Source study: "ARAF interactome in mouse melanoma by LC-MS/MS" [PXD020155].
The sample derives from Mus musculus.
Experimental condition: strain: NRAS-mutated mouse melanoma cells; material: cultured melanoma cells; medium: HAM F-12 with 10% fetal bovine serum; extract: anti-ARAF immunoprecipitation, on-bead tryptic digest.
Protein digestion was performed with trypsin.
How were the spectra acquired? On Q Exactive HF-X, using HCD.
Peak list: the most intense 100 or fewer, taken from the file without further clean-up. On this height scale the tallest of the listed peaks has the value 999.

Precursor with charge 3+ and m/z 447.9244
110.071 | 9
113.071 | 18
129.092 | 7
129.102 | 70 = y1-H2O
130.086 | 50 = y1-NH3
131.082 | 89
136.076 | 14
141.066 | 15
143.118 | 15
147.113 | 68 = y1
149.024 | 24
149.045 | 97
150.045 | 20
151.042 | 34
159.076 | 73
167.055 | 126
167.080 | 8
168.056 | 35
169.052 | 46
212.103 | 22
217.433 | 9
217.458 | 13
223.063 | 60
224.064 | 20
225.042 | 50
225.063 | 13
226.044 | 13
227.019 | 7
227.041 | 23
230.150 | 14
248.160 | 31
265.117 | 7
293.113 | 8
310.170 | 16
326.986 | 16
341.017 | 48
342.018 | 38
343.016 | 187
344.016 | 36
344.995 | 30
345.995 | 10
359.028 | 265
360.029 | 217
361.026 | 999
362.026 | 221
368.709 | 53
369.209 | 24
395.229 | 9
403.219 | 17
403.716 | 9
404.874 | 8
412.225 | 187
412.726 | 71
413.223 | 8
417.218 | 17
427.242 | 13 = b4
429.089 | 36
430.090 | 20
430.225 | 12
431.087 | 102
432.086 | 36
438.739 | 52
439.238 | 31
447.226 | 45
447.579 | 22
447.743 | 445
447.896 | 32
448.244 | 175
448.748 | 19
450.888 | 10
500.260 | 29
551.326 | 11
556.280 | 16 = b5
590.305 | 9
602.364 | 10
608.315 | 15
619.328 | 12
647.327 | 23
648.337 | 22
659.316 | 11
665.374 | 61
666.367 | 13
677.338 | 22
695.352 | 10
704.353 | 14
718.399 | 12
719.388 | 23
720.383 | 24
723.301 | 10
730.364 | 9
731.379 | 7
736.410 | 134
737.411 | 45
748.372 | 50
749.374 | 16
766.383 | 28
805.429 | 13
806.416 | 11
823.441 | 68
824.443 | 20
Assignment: RAQAEQAALKQK
Certainty: 90%
Also possible: none
Modifications: none
Calculated monoisotopic mass: 1340.7524 Da
Error: -0.8 ppm
Backbone bonds with an ion: 3 of 11
Order not fixed by the main ion series: R1-A4, Q6-Q11